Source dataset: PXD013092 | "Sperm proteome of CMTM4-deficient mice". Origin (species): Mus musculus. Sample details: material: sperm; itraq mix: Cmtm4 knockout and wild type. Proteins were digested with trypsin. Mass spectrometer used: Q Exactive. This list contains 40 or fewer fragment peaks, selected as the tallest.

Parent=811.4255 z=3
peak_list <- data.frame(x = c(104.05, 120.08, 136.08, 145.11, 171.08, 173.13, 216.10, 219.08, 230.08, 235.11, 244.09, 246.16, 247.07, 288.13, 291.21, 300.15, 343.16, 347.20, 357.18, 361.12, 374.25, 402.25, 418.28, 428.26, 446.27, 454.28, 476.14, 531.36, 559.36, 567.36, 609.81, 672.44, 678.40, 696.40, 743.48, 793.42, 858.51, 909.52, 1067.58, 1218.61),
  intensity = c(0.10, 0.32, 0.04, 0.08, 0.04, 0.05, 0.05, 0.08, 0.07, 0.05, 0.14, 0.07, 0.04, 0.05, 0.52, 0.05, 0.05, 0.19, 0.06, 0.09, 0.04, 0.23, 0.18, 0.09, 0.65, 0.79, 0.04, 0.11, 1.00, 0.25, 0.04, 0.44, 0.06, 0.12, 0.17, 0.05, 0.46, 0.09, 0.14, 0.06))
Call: [iTRAQ4plex]-TTVLLADMNDFGTVNEIYK[iTRAQ4plex]
ID confidence: 0.99
Modified residues: an iTRAQ 4-plex tag on the N-terminus and an iTRAQ 4-plex tag on K19
Formula: C103[13C]6H174N24[15N]2O34S
Calculated monoisotopic mass: 2431.2548 Da
Cleavages seen: 14 of 18
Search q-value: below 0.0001
Protein's organism: Mus musculus
Precursor neutral mass: 2431.255 Da
Order taken from the database: M8-D10, G12-T13, V14-N15
Marked peaks: 559.36 [b4], 454.28 [y2], 446.27 [b3], 291.21 [y1], 858.51 [b7], 672.44 [b5], 120.08 [immonium F], 567.36 [y3], 347.20 [b2], 418.28 [a3], 743.48 [b6], 244.09 [int NE], 1067.58 [y8], 696.40 [y4], 531.36 [a4], 104.05 [immonium M], 361.12 [int DMN], 909.52 [y6], 428.26 [b3-H2O], 145.11 [intact tag], 219.08 [int DM-CO], 230.08 [int ND], 246.16 [b1], 678.40 [y4-H2O], 1218.61 [b10], 357.18 [int NEI], 300.15 [int LAD], 216.10 [int NE-CO], 343.16 [int VNE], 793.42 [y5-NH3], 247.07 [int DM], 136.08 [immonium Y], 476.14 [int DMND]